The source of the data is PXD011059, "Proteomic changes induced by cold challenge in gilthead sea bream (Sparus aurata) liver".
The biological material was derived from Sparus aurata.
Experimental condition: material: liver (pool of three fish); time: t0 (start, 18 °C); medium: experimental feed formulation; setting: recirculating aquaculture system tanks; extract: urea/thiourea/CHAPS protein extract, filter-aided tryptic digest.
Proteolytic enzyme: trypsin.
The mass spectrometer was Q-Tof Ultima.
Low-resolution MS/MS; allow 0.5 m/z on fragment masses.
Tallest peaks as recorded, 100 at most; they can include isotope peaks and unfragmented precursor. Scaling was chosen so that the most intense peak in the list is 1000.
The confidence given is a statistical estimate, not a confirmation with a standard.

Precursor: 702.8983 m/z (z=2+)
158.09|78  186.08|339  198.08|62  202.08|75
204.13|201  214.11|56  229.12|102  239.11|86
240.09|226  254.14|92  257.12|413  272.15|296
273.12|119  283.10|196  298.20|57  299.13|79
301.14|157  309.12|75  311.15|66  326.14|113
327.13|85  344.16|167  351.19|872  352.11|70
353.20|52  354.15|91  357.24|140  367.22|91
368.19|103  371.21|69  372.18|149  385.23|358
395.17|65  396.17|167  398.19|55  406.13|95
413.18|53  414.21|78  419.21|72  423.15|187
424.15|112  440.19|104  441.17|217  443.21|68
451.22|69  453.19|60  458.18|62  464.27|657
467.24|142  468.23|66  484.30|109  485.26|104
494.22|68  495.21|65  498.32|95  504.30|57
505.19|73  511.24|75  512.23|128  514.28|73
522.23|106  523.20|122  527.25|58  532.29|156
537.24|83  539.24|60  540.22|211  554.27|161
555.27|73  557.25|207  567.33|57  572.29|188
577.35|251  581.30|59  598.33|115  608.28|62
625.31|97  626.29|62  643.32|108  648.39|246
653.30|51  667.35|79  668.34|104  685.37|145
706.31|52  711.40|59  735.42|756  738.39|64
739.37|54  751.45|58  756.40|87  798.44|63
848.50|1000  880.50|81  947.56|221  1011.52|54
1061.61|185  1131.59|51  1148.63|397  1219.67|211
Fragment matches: 204.13 = y2+ +GK | 351.19 = y3+ +F | 464.27 = y4+ +I | 577.35 = y5+ +I | 648.39 = y6+ +A | 735.42 = y7+ +S | 368.19 = y7++ | 848.50 = y8+ +I | 947.56 = y9+ +V | 1061.61 = y10+ +N | 1148.63 = y11+ +S | 1219.67 = y12+ +A | 186.08 = b2+ +NA | 257.12 = b3+ +A | 344.16 = b4+ +S | 458.18 = b5+ +N | 557.25 = b6+ +V | 1131.59 = y11-NH3+ | 239.11 = b3-H2O+ | 240.09 = b3-NH3+ | 326.14 = b4-H2O+ | 440.19 = b5-H2O+ | 441.17 = b5-NH3+ | 539.24 = b6-H2O+ | 540.22 = b6-NH3+ | 653.30 = b7-NH3+ | 158.09 = a2+ | 229.12 = a3+ | 352.11 = y3+ iso1
Possible identities:
1. NAASNVISAIIFGK [99%]
Modified residues: none | Precursor mass error: +3.4 ppm | Intensity explained: 53% | Bond coverage: 11 of 13 | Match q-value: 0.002 | Source protein: Cytochrome P450 2K1-like (LOC115575209, A0A671X131) | Order taken from the database: N1-A2, G13-K14